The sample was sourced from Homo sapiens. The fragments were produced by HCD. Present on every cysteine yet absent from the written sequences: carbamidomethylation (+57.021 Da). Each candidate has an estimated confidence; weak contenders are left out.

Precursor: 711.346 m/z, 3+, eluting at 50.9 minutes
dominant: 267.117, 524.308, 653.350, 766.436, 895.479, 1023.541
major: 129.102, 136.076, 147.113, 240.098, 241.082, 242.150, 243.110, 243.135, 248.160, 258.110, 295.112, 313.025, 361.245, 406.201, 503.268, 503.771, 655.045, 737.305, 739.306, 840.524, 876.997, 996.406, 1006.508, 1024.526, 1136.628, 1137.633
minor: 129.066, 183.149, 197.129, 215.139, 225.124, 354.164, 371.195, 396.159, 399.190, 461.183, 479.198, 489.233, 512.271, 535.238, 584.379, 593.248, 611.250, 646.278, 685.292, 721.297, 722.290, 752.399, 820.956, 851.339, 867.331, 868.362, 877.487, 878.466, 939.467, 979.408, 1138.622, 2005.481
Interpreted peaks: y1+ +K = 147.113 | y2+ +T = 248.160 | y3+ +L = 361.245 | y4+ +Y = 524.308 | y5+ +E = 653.350 | y6+ +I = 766.436 | y7+ +E = 895.479 | y8+ +Q = 1023.541 | y8++ = 512.271 | y9+ +L = 1136.628 | b2+ +MY = 295.112 | b3+ +T = 396.159 | b5+ +TN = 611.250 | b6+ +Q = 739.306 | b7+ +E = 868.362 | b8+ +Q = 996.406 | y1-H2O+ = 129.102 | y8-NH3+ = 1006.508 | y8-H2O++ = 503.268 | b4-H2O+ = 479.198 | b6-H2O+ = 721.297 | b6-NH3+ = 722.290 | a2+ = 267.117 | int(LT-H2O) = 197.129 | int(LT) = 215.139 | int(EI-H2O) = 225.124 | int(QE-H2O) = 240.098 | int(QL) = 242.150 | int(NQ) = 243.110 | int(EI) = 243.135 | int(QE) = 258.110 | int(EQL) = 371.195 | int(IEY) = 406.201 | int(EIEY) = 535.238 | Y immonium = 136.076 | y8-H2O++ isotope = 503.771 | y9+ isotope = 1137.633
Leading candidate: MYTTNQEQLQEIEYLTK
Reliability: firm
Runners-up: none close
Modifications: none | Formula: C93H146N22O33S | Intensity explained: 75% | Backbone bonds with an ion: 14 of 16 | Residues whose order the peaks leave open: M1-Y2, T4-N5